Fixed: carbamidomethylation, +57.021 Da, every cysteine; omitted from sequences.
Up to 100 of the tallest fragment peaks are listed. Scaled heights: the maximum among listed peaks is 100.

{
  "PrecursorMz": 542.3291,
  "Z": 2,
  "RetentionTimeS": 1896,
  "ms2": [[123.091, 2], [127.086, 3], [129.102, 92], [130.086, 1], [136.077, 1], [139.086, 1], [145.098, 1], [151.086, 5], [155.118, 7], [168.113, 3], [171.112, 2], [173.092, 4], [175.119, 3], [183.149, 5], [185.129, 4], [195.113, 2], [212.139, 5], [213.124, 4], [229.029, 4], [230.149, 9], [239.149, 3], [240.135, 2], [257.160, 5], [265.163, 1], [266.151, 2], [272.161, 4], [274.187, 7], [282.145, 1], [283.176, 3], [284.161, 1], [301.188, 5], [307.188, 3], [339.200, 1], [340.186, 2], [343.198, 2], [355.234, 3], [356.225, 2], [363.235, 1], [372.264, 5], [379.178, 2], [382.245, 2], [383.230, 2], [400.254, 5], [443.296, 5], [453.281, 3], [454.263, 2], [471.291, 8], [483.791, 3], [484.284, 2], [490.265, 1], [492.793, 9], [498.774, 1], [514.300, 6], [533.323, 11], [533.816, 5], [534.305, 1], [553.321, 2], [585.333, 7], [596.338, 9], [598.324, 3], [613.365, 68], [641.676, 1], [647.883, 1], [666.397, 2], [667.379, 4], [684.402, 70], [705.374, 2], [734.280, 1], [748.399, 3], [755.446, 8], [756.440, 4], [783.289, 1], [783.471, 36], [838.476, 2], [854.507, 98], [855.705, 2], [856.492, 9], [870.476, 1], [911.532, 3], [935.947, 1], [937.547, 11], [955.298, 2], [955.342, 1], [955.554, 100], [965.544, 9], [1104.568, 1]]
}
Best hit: KTAVAPIERV
Probability correct: 99%
PTMs: none
Theoretical neutral mass: 1082.6448 Da
Mass error: -1.1 ppm
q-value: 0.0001
Explained peaks: {"955.554": "y9", "854.507": "y8", "684.402": "y6", "613.365": "y5", "783.471": "y7", "937.547": "y9-H2O", "533.323": "precursor-H2O^2", "596.338": "y5-NH3", "230.149": "b2", "471.291": "b5", "274.187": "y2", "533.816": "precursor-NH3^2", "443.296": "a5", "400.254": "b4", "212.139": "b2-H2O", "257.160": "y2-NH3", "301.188": "b3", "173.092": "int TA", "272.161": "int TAV", "667.379": "y6-NH3", "213.124": "b2-NH3", "283.176": "b3-H2O", "307.188": "y5^2", "483.791": "b9^2", "453.281": "b5-H2O", "666.397": "y6-H2O", "340.186": "int PIE", "454.263": "b5-NH3", "171.112": "int AV", "383.230": "b4-NH3", "343.198": "int TAVA", "382.245": "b4-H2O", "339.200": "int AVAP", "284.161": "b3-NH3", "145.098": "int TA-CO"}

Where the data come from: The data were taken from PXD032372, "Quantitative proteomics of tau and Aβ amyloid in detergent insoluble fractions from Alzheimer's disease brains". Taxonomy: Homo sapiens. Sample details: material: frontal cortex; clinical group: Alzheimer's disease. The peptides come from proteins digested with Lys-N. The spectra come from Orbitrap Eclipse, and fragmentation was by HCD.